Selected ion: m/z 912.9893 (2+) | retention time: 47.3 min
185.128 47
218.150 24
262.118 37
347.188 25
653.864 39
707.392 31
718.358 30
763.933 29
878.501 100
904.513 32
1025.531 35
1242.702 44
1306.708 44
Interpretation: GLFNSPAIM(+15.99)PAHILEAK
Conf.: 0.90
Mods: oxidation on M9 | Matched intensity: 76% | Backbone bonds with an ion: 5 of 16 | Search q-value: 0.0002 | Protein: Dipeptide/oligopeptide ABC transporter periplasmic protein (RAM_41245, A0A9R0P5V1) | Location: 198-214 | Neutral mass: 1823.964 Da
Fragment annotation:
878.501,y8
185.128,int(AI)
1306.708,y12
1242.702,y12-CH4SO
653.864,y12(2+)
262.118,int(FN)
1025.531,y9
347.188,y3
218.150,y2

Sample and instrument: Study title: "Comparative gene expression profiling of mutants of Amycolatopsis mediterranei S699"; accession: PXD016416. Origin (species): Amycolatopsis mediterranei S699. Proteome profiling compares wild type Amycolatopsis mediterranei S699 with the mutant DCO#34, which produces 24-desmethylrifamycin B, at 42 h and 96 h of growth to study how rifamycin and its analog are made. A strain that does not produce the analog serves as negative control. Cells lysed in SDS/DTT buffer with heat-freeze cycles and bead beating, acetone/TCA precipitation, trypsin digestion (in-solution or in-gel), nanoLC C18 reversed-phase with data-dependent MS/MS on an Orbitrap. Sample conditions: material: cells. The digestion used trypsin. Source instrument: Q Exactive.